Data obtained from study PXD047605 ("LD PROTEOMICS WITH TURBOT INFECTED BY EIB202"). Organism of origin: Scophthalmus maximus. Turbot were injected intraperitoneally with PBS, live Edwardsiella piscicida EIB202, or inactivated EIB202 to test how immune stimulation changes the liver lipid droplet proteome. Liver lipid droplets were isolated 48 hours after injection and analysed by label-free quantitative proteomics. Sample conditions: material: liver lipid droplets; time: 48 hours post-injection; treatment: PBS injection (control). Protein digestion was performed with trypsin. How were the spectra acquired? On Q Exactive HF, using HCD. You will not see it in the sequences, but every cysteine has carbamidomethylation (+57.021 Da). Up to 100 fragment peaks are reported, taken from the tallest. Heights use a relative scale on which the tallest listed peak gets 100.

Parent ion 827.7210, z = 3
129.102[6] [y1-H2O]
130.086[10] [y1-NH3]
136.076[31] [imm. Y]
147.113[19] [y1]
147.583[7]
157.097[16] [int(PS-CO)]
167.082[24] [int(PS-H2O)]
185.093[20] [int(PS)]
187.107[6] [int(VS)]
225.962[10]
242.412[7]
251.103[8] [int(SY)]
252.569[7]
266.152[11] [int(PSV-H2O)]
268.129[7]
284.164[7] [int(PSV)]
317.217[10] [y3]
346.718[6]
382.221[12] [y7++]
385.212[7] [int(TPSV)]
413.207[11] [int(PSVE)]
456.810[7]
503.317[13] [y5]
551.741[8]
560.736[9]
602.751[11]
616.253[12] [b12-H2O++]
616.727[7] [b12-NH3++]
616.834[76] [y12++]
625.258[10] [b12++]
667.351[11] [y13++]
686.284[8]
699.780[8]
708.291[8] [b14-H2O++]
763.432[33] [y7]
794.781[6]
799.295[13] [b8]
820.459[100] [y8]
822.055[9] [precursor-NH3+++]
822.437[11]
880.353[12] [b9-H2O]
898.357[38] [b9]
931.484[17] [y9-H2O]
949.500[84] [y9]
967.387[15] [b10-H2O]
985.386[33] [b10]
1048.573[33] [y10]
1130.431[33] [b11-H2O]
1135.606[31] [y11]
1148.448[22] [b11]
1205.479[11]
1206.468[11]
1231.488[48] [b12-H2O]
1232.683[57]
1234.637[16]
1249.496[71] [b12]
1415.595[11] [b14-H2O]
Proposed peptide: DN(deam)GDGTHTVSYTPSVEGPYSVAVK (90%)
Matched intensity: 82%; Bond coverage: 13 of 23